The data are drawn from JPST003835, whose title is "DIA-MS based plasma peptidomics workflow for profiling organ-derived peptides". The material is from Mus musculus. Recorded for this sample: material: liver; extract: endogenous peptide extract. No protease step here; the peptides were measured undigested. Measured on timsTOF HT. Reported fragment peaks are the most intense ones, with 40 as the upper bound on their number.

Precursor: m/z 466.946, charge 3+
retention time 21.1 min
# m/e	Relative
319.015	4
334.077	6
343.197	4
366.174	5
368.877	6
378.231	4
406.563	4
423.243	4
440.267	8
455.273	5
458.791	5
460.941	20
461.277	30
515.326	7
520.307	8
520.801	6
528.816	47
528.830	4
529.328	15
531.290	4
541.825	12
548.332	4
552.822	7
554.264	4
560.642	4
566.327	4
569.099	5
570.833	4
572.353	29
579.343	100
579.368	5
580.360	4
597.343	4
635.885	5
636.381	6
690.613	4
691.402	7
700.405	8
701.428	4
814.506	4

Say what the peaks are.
{"y5": 515.326, "y6 +G": 572.353, "y7 +Q": 700.405, "y10++ +SRL": 528.816, "y11++ +T": 579.343, "y12++ +L": 635.885, "b3 +QLT": 343.197, "y10-NH3++": 520.307, "y11-NH3++": 570.833, "b11-NH3++": 597.343, "prec-H2O+++": 460.941, "prec-NH3+++": 461.277, "internal RLQG": 455.273}

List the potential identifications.
QLTSRLQGVRALG
Conf.: 99%

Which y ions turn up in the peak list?
y5, y6, y7, y10, y11 and y12.

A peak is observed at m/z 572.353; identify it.
The peak at m/z 572.353 belongs to y6, i.e. the last 6 residues (GVRALG), charge 1+.